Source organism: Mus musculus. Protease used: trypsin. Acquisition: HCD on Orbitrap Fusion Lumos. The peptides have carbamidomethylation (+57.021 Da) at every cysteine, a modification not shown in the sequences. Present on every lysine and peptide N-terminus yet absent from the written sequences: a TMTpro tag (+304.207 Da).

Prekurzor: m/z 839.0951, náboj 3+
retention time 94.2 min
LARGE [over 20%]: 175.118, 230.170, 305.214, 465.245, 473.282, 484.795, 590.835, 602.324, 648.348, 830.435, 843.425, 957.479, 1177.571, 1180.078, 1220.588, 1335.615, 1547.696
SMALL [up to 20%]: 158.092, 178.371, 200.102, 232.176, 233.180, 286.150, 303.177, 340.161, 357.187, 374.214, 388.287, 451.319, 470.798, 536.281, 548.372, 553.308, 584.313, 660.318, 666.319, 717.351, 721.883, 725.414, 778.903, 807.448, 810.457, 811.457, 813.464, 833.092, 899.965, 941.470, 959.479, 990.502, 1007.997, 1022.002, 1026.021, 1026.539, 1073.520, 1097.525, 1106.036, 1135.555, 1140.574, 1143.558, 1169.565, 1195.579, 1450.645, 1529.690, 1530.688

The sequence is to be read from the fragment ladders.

The precursor sits at m/z 839.0951 with charge 3+, so the neutral mass is 2514.263 Da.

Reading the y ions from the C-terminus, with water plus a proton (19.018) as the start:
y1 175.118: +156.100 = R
y2 303.177: +128.059 = Q
y3 374.214: +71.037 = A
y4 473.282: +99.068 = V
y5 602.324: +129.042 = E
y6 717.351: +115.027 = D
y7 830.435: +113.084 = L/I
y8 959.479: +129.044 = E
y9 1073.520: +114.041 = N
y10 1220.588: +147.068 = F
y11 1335.615: +115.027 = D
y12 1450.645: +115.030 = D
y13 1547.696: +97.051 = P
MH+ minus the last y ion: 967.57 = residues not identified by this step

b series, reading in from the N-terminus, initial value a proton (1.007):
b1 465.245: +464.238 = C(+57.02) with the terminal +304.21
b2 536.281: +71.036 = A

b 536.281 plus y 1547.696 differs from the neutral mass plus two protons by 432.30 = K(+304.21)

The matching peptide is CAKPDDFNELDEVAQR; 2514.267 Da is its calculated mass. Telling L from I takes more than these masses.

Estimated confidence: 99%
Explained peaks:
ion	m/z
y13	1547.696
y5	602.324
y10	1220.588
b3^2	484.795
y11	1335.615
y1	175.118
b5^2	590.835
y4	473.282
intact tag	305.214
b6^2	648.348
b1	465.245
b11^2	957.479
y7	830.435
b9^2	843.425
y6	717.351
b12^2	1022.002
y3	374.214
b2	536.281
y9	1073.520
y15^2	1026.021
prec-H2O^3	833.092
y14^2	990.502
y8	959.479
b8^2	778.903
y5-H2O	584.313
b7^2	721.883
y12	1450.645
y2-NH3	286.150
y3-NH3	357.187
b10^2	899.965
y2	303.177
y13-H2O M+1	1530.688
y13-H2O	1529.690
y1-NH3	158.092
y8-H2O	941.470
internal AQ	200.102